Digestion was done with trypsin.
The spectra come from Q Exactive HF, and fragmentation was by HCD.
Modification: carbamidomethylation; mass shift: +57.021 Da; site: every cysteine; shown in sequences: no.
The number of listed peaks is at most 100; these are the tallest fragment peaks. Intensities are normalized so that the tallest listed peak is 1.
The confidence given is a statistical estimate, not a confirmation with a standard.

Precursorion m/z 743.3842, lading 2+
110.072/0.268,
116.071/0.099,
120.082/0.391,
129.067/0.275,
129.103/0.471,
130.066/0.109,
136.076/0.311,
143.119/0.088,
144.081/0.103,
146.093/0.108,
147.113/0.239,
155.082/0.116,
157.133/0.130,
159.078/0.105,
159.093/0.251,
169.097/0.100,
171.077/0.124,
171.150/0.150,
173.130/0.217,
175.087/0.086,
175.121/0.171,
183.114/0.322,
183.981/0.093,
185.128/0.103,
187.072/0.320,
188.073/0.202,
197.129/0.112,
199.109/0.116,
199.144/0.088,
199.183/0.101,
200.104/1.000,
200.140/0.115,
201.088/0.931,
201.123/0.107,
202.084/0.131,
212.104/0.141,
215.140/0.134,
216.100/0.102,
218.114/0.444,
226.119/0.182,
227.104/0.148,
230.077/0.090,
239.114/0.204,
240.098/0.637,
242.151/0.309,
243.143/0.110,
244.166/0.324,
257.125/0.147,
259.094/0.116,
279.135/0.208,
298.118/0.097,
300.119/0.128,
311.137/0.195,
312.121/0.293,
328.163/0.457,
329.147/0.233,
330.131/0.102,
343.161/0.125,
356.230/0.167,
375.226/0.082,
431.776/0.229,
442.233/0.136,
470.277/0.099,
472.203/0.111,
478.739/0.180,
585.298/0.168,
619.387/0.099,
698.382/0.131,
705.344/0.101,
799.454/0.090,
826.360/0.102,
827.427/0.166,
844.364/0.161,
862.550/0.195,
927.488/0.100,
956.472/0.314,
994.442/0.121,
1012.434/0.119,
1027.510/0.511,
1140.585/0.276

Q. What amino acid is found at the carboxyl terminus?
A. A, that is, alanine.

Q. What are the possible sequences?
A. NKLNDLEEALQQA
Certainty: 99%

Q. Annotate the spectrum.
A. y2-H2O (200.104); y2-NH3 (201.088); y2 (218.114); b2-NH3 (226.119); b2 (243.143); int. EEA-H2O (312.121); y3-H2O (328.163); y3-NH3 (329.147); int. EEA (330.131); int. LND (343.161); b3 (356.230); y4-NH3 (442.233); b4 (470.277); int. NDLE (472.203); b8^2 (478.739); b5 (585.298); b6 (698.382); b7 (827.427); b8 (956.472); b9 (1027.510); b10 (1140.585)

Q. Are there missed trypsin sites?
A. 1; cleavage was missed after K2.